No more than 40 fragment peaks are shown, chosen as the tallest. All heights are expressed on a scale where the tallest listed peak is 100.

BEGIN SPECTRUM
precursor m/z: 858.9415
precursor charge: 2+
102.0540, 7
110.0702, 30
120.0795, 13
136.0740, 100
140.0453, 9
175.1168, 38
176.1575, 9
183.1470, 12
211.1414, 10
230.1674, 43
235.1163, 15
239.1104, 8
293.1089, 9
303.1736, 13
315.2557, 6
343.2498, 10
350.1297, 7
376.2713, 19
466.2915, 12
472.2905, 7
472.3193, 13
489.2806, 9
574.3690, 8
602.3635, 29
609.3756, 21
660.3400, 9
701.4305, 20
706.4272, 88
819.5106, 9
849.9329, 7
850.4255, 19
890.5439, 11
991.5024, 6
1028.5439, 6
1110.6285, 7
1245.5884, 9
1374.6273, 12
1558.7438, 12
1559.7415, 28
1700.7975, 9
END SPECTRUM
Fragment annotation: {"immonium E": 102.05, "immonium F": 120.08, "immonium Y": 136.07, "y1": 175.12, "tag ion": 230.17, "a1": 315.26, "b1": 343.25, "b2": 472.29, "prec-H2O^2+": 849.93, "prec-NH3^2+": 850.43, "b7": 1028.54, "y10": 1245.59, "y11": 1374.63}
Top candidate: [+229.1629]-LESNNQLGYFFR
Conf.: 90%
Alternative assignments: -
Chemical formula: C76[13C]4H118N19[15N]O22; Intensity explained: 39%; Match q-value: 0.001; From protein: DNA mismatch repair protein MSH2 (NEMVEDRAFT_v1g188431, A7SD83)

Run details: The material is from Nematostella vectensis. Proteins were digested with trypsin. Mass spectrometer: Q Exactive.